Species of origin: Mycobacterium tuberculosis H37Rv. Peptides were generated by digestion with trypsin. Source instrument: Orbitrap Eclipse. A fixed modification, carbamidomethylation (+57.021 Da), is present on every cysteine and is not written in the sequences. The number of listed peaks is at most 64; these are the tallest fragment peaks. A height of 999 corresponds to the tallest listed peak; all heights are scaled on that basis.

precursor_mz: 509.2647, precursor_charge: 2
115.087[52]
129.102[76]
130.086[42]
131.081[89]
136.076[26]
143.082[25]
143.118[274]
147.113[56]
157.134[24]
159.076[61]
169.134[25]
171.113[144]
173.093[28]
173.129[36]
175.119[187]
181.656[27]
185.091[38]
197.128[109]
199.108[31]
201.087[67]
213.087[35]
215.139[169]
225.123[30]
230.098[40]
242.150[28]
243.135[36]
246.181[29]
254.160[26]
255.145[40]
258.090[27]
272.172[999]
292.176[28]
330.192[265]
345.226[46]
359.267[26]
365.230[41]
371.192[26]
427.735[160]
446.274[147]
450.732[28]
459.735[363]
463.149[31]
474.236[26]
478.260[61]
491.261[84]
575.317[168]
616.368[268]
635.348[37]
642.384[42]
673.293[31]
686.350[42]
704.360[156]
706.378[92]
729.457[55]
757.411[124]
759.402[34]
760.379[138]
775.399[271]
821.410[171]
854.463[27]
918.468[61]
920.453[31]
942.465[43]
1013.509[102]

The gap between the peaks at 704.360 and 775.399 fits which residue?
A difference of 71.039 is observed; it matches alanine (A), residue mass 71.037.

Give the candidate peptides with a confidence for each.
ELAEETGLR
Certainty: confident

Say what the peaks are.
[(175.119, "y1"), (215.139, "a2"), (225.123, "b2-H2O"), (243.135, "b2"), (345.226, "y3"), (446.274, "y4"), (575.317, "y5"), (686.350, "y6-H2O"), (704.360, "y6"), (775.399, "y7")]
Further peaks fit a co-eluting peptide: TPDAEM(ox)IVK/2 at m/z 510.26, with y1 147.113, b2 199.108, y2 246.181, y3 359.267, y5 635.348, y7 821.410, y8 918.468